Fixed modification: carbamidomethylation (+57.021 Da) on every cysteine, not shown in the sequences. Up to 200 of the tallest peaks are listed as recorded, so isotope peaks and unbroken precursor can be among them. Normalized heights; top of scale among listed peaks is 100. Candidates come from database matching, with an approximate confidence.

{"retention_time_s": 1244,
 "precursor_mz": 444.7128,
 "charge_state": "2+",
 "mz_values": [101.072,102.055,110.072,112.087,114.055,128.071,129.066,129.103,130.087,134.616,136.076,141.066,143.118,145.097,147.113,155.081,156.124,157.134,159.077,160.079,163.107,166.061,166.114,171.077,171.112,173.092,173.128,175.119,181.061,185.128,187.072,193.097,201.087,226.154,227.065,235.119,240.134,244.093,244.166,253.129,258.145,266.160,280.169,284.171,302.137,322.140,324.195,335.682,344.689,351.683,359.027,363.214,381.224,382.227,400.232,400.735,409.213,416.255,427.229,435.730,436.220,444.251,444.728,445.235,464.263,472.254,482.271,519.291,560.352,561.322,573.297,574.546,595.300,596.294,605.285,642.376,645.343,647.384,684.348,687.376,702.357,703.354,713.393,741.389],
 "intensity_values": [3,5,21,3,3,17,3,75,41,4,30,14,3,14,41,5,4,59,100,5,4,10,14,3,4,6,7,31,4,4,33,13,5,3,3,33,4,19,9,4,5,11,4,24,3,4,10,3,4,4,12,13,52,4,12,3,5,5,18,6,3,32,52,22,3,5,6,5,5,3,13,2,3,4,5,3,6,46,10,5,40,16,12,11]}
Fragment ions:
| m/z | ion |
|---|---|
| 147.113 | y1 |
| 284.171 | y2 |
| 381.224 | y3 |
| 482.271 | y4 |
| 702.357 | y6 |
| 351.683 | y6²⁺ |
| 187.072 | b2 |
| 244.093 | b3 |
| 129.103 | y1-H2O |
| 130.087 | y1-NH3 |
| 266.160 | y2-H2O |
| 363.214 | y3-H2O |
| 464.263 | y4-H2O |
| 684.348 | y6-H2O |
| 159.077 | a2 |
| 101.072 | AG-CO internal |
| 129.066 | AG internal |
| 235.119 | PH internal |
| 322.140 | GYT internal |
| 110.072 | immonium H |
| 136.076 | immonium Y |
| 160.079 | a2 isotope |
| 382.227 | y3 isotope |
| 703.354 | y6 isotope |
Best candidate: DAGYTPHK
Posterior probability: 0.99
Molecular formula: C39H57N11O13
Calculated monoisotopic mass: 887.4137 Da
Precursor error: -3.0 ppm
Cleavages seen: 6 of 7
Source protein: Putative monooxygenase p33MONOX (KIAA1191, Q96A73)
Position in protein: 129-136
Neutral mass: 887.411 Da
Order not fixed by the main ion series: D1-A2
Probably co-isolated: SIRDTPAK (2+), giving b4 472.254, b5 573.297, y6 687.376, b7 741.389

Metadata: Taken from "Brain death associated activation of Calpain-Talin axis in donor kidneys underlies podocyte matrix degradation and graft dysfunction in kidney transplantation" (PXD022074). The analysed material came from Homo sapiens. The sample: run type: fraction series; material: kidney cortex biopsy, pooled; fraction: gel slice 16. The protease here was trypsin. Data were collected on Q Exactive HF.